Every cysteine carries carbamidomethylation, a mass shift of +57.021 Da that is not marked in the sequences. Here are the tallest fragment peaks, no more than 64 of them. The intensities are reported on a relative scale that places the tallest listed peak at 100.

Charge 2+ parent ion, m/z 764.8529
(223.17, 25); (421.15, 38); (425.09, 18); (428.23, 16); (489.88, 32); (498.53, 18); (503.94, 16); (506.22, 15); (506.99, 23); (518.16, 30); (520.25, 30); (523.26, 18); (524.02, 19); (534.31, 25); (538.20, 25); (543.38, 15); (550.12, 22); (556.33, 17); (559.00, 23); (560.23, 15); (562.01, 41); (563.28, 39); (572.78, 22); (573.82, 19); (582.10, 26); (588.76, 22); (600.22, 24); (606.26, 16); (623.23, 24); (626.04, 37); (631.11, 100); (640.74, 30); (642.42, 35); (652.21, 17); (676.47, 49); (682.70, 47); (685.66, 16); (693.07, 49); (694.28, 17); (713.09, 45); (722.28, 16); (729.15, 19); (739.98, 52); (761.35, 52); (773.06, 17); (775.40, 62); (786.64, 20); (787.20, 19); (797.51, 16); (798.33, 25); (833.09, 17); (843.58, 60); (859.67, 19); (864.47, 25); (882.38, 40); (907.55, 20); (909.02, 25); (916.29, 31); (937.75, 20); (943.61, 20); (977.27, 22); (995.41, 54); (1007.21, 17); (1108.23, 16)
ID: AM[+15.9949]SDIICTSSNSVK (fairly high, 90%)
Modified residues: oxidation on M2; Chemical formula: C60H105N17O25S2; Theoretical neutral mass: 1527.6909 Da; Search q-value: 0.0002; Species: Trichodesmium erythraeum; Precursor neutral mass: 1527.691 Da; Residues the ladder does not order: A1-D4, T8-K14
Annotation:
| m/z | ion |
|---|---|
| 421.15 | b4 |
| 506.22 | a5 |
| 534.31 | y5 or b5 |
| 722.28 | y7 |
| 882.38 | y8 |
| 995.41 | y9 or b9 |

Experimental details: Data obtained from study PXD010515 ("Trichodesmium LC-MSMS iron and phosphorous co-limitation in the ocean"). Organism: Trichodesmium erythraeum IMS101. The proteins underwent trypsin digestion. Measured on Orbitrap Fusion. Expect fragment mass errors of up to 0.5 m/z.